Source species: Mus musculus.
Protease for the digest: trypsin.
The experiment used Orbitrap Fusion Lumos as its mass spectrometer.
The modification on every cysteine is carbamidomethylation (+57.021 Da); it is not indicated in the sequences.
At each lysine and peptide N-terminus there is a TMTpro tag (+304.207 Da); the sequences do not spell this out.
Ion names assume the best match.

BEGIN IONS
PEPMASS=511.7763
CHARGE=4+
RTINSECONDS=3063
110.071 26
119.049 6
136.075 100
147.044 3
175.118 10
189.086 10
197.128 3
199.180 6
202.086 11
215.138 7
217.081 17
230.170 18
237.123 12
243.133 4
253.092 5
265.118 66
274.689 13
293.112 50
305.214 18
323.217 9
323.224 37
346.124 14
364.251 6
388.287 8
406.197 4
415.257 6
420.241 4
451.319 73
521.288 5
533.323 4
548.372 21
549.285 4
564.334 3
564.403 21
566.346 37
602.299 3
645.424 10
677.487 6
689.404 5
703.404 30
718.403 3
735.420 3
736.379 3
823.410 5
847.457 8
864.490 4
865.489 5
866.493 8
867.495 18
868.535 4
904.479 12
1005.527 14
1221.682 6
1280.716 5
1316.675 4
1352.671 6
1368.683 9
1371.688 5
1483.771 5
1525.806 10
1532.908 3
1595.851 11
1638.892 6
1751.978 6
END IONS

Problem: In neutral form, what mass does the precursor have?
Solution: The neutral mass is 2043.076 Da, from (m/z − 1.00728) × 4.

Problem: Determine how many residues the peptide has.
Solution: 13 amino acid residues.

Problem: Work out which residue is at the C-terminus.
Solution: K, lysine.

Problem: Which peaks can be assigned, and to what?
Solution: 110.071 [imm H], 136.075 [imm Y], 305.214 [tag ion], 451.319 [y1], 566.346 [y2], 602.299 [y9-H2O^2+], 703.404 [y3], 847.457 [y5], 904.479 [y6], 1005.527 [y7], 1316.675 [y10-H2O]

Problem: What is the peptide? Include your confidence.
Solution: YELISETGGSHDK
ID confidence: 0.99

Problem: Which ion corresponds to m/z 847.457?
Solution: The peak at m/z 847.457 is the ion y5, which here means the last 5 residues (GSHDK), charge 1+.